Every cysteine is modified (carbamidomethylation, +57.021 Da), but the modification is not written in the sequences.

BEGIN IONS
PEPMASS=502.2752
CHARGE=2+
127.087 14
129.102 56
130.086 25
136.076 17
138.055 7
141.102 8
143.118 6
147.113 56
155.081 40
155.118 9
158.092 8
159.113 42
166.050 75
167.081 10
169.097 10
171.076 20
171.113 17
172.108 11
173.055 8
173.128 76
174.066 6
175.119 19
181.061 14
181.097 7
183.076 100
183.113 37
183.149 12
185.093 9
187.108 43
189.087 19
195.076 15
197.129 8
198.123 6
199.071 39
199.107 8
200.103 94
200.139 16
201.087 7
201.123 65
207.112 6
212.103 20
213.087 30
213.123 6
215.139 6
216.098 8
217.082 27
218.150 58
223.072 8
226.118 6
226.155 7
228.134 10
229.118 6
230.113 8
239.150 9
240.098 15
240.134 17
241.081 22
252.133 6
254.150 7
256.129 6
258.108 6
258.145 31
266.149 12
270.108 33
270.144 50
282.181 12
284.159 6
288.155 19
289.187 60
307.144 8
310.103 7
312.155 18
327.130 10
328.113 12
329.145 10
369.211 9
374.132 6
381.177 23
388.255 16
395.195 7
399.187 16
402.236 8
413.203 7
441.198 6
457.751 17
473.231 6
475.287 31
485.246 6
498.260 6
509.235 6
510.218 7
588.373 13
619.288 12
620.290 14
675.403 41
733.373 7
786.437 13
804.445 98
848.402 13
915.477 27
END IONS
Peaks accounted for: y1 +K at 147.113, y2 +A at 218.150, y3 +A at 289.187, y4 +V at 388.255, y5 +S at 475.287, y6 +L at 588.373, y7 +S at 675.403, y8 +E at 804.445, b2 +AQ at 200.103, b3 +E at 329.145, y1-18 at 129.102, y1-17 at 130.086, y2-18 at 200.139, y2-17 at 201.123, y8-18 at 786.437, y9-17 at 915.477, y9-18^2+ at 457.751, b2-17 at 183.076, a2 at 172.108, int SVA-18 at 240.134, int SVA at 258.145, int SLS-18 at 270.144, int SLS at 288.155
Candidate sequences:
  AQESLSVAAK, 99%
Modified residues: none
Calculated mass: 1002.5346 Da
Precursor error: +1.3 ppm
Intensity explained: 45%
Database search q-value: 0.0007
Protein's organism: Mytilus galloprovincialis
Neutral mass: 1002.536 Da

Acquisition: Organism of origin: Mytilus galloprovincialis. Sample details: material: digestive gland. The peptides come from proteins digested with trypsin. The measurements were made on LTQ Orbitrap Velos.